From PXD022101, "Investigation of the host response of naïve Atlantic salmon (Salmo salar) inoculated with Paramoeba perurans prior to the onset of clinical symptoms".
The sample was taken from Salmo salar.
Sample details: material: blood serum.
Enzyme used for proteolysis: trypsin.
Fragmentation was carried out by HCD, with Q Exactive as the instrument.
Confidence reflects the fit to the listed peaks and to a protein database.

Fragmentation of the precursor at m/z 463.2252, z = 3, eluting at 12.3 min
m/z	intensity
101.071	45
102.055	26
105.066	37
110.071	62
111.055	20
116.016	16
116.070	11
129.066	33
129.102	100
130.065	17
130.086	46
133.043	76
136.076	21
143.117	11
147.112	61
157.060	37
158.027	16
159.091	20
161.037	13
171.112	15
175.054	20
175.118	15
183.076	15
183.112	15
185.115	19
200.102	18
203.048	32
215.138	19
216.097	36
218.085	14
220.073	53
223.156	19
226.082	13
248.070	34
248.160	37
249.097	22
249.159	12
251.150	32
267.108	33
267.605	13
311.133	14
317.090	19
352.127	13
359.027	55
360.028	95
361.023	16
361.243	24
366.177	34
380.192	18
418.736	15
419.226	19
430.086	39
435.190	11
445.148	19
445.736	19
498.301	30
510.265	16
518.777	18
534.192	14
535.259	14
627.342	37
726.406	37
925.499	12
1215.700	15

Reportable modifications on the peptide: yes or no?
Yes: carbamidomethylation on C1.

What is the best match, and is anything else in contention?
C(+57.02)SSQAQVEHITK
Assignment confidence: 99%

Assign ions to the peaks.
101.07	imm. Q
102.06	imm. E
110.07	imm. H
116.07	y2-NH3++
129.10	y1-H2O
130.09	y1-NH3
133.04	a1
147.11	y1
220.07	a2
248.07	b2
248.16	y2
317.09	b3-H2O
361.24	y3
366.18	int. VEH
380.19	int. EHI
418.74	y7-H2O++
419.23	y7-NH3++
445.15	b4-H2O
498.30	y4
518.78	y9-NH3++
534.19	b5
627.34	y5
726.41	y6
925.50	y8

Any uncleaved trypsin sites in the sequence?
No site was missed.

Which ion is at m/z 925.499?
The ion y8 gives the peak at m/z 925.499; it corresponds to the last 8 residues (AQVEHITK), charge 1+.